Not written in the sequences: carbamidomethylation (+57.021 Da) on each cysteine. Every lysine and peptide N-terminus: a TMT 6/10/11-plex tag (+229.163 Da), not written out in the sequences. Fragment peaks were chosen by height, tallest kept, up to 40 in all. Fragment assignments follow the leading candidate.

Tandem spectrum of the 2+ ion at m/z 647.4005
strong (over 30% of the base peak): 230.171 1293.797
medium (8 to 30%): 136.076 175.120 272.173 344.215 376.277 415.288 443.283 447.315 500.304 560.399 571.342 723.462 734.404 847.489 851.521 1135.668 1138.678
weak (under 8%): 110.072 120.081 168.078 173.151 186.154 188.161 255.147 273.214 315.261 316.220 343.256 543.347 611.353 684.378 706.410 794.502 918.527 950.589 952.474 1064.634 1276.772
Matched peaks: y1+ 376.277 | y2+ 447.315 | y3+ 560.399 | y4+ 723.462 | y5+ 794.502 | y6+ 851.521 | y7+ 950.589 | b1+ 344.215 | b2+ 443.283 | b3+ 500.304 | b4+ 571.342 | b5+ 734.404 | b6+ 847.489 | b7+ 918.527 | a1+ 316.220 | a2+ 415.288 | a4+ 543.347 | a5+ 706.410 | precursor+ 1293.797 | immonium Y 136.076 | cleaved tag 230.171
Putative IDs:
1) NVGAYLAK [high]
Mods: only the fixed ones
Mass error: +0.5 ppm
Bonds covered: 7 of 7
From protein: C-type cytochrome (H16_A3451, Q0K652)
Location: 112-119
Organism: Cupriavidus necator
Precursor neutral mass: 1292.786 Da

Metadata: In terms of species, the sample is from Cupriavidus necator H16. Experimental condition: strain: H16; material: cells. The proteins were cleaved with trypsin. Acquisition instrument: Q Exactive. The software merged each recognised isotope cluster into one peak at charge 1.